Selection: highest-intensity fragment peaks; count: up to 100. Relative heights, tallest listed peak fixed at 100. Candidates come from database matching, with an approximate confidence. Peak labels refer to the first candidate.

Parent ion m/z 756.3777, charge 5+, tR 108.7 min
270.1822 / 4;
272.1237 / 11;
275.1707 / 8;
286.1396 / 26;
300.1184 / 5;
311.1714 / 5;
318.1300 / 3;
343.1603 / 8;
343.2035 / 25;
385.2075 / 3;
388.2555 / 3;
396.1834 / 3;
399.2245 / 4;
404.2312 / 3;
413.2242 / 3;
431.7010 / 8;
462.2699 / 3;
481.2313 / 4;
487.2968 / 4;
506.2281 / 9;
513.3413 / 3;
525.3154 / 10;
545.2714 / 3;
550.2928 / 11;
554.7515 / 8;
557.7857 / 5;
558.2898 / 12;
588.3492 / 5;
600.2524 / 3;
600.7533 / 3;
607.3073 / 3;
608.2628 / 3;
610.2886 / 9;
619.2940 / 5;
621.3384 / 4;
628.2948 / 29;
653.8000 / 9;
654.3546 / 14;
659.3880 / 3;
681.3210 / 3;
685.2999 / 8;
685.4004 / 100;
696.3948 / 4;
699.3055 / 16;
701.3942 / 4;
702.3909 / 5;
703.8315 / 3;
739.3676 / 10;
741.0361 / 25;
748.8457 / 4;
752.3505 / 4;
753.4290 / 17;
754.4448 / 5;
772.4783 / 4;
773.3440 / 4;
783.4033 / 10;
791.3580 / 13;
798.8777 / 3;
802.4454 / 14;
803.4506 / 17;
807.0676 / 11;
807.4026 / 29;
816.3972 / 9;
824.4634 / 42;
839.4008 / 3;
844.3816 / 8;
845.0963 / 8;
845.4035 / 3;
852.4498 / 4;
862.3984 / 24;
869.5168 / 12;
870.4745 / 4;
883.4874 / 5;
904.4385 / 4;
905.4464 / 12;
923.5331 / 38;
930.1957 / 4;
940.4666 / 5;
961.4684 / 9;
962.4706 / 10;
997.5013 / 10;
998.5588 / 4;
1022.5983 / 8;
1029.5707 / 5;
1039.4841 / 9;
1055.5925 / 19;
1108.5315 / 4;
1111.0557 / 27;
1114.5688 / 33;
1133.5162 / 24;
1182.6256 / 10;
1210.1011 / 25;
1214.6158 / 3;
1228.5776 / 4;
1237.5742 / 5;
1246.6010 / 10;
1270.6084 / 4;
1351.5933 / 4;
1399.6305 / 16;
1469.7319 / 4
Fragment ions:
275.1707,y3
388.2555,y4
525.3154,y5
654.3546,y6
753.4290,y7
824.4634,y8
923.5331,y9
462.2699,y9^2
1022.5983,y10
1182.6256,y11
1469.7319,y14
940.4666,y18^2
1111.0557,y21^2
741.0361,y21^3
1210.1011,y23^2
807.0676,y23^3
318.1300,b3
628.2948,b6
791.3580,b7
862.3984,b8
961.4684,b9
1133.5162,b11
1246.6010,b12
300.1184,b3-18
610.2886,b6-18
773.3440,b7-18
844.3816,b8-18
1228.5776,b12-18
270.1822,internal-VVA
272.1237,internal-VGD
286.1396,internal-GDI
311.1714,internal-PNV
343.1603,internal-AVGD
385.2075,internal-VGDI
399.2245,internal-GDII
413.2242,internal-PMLA
545.2714,internal-PNVYA
681.3210,internal-PMLAHM
807.4026,y23^3 iso1
962.4706,b9 iso1
Best match: TSEPNVYAVGDIIPTPMLAHMASAEC[Carbamidomethyl]VVAVEHIAGK
Confidence in the match: firm, 99%
Alternative assignments: none
PTMs: carbamidomethylation on C26 | Monoisotopic mass: 3776.8576 Da | Error: -1.4 ppm | Explained intensity: 49% | Bonds covered: 20 of 35 | Source protein: Dihydrolipoyl dehydrogenase (lpdA, Q1D4M9) | Protein positions: 301-336 | Species: Myxococcus xanthus | Observed mass: 3776.852 Da | Order not fixed by the main ion series: T1-E3, P4-V6, G10-D11, P14-T15, P16-L18, A19-A22, S23-E25, A34-K36

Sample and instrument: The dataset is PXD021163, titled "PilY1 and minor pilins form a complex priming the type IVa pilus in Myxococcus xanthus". This sample is of Myxococcus xanthus DK 1622 origin. Experimental condition: strain: DK1622 derivative. The protease here was trypsin. Acquisition instrument: Q Exactive.